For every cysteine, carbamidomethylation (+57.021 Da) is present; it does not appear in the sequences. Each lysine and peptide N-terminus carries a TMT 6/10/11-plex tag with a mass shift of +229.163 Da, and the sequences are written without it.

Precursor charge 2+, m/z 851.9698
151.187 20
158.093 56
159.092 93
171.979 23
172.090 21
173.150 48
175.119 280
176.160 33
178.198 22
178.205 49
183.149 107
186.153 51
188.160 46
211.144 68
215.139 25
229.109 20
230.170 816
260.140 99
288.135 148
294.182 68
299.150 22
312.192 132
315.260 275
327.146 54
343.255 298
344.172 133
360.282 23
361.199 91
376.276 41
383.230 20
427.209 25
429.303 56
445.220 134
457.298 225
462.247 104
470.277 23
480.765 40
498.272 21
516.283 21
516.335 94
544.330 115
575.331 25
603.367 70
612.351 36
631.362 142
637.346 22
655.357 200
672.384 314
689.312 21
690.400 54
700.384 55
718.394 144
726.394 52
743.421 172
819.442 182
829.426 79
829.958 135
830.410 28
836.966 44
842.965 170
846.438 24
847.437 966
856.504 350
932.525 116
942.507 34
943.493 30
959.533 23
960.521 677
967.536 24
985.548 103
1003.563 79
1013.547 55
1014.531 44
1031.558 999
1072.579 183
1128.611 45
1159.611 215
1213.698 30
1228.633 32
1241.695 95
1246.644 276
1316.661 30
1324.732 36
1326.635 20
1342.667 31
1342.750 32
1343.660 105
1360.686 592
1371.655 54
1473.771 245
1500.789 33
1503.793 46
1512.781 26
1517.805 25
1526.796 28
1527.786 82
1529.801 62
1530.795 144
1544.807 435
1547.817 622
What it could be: {"LNSSSELAPITWR": "firm, 99%"}
Modifications: only the fixed ones | Molecular formula: C73[13C]4H124N19[15N]O23 | Calculated mass: 1701.9253 Da | Error: -0.1 ppm | Explained intensity: 79% | Bonds covered: 12 of 12 | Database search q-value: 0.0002 | Protein match: Glycine dehydrogenase (decarboxylating), mitochondrial (Gldc, Q91W43) | Residues: 567-579 | Observed mass: 1701.925 Da | Order not shown by the fragments: none
Ions assigned:
m/z 158.093: y1-NH3
m/z 159.092: imm. W
m/z 175.119: y1
m/z 183.149: int. PI-CO
m/z 211.144: int. PI
m/z 215.139: int. IT
m/z 230.170: cleaved tag
m/z 260.140: int. TW-CO
m/z 288.135: int. TW
m/z 294.182: int. PIT-H2O
m/z 312.192: int. PIT
m/z 315.260: a1
m/z 343.255: b1
m/z 344.172: y2-NH3
m/z 361.199: y2
m/z 383.230: int. APIT
m/z 429.303: a2
m/z 445.220: y3-NH3
m/z 457.298: b2
m/z 462.247: y3
m/z 498.272: int. PITW
m/z 516.335: a3
m/z 544.330: b3
m/z 575.331: y4
m/z 603.367: a4
m/z 631.362: b4
m/z 655.357: y5-NH3
m/z 672.384: y5
m/z 690.400: a5
m/z 700.384: b5-H2O
m/z 718.394: b5
m/z 726.394: y6-NH3
m/z 743.421: y6
m/z 819.442: a6
m/z 829.426: b6-H2O
m/z 830.410: b6-NH3
m/z 842.965: parent-H2O 2+
m/z 847.437: b6
m/z 856.504: y7
m/z 932.525: a7
m/z 942.507: b7-H2O
m/z 943.493: b7-NH3
m/z 960.521: b7
m/z 967.536: y8-H2O
m/z 985.548: y8
m/z 1003.563: a8
m/z 1013.547: b8-H2O
m/z 1014.531: b8-NH3
m/z 1031.558: b8
m/z 1072.579: y9
m/z 1128.611: b9
m/z 1159.611: y10
m/z 1213.698: a10
m/z 1228.633: y11-H2O
m/z 1241.695: b10
m/z 1246.644: y11
m/z 1324.732: b11-H2O
m/z 1342.667: y12-H2O
m/z 1342.750: b11
m/z 1343.660: y12-NH3
m/z 1360.686: y12

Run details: Sample: Mus musculus. Recorded for this sample: run type: fraction series; material: liver; genotype: Hlcs floxed; time: 24 h fasted; tmt mix: eGFP-injected control and iCre-injected Hlcs liver knockout; fraction: 6. Proteolytic enzyme: trypsin. Data were collected with HCD fragmentation on Orbitrap Fusion Lumos.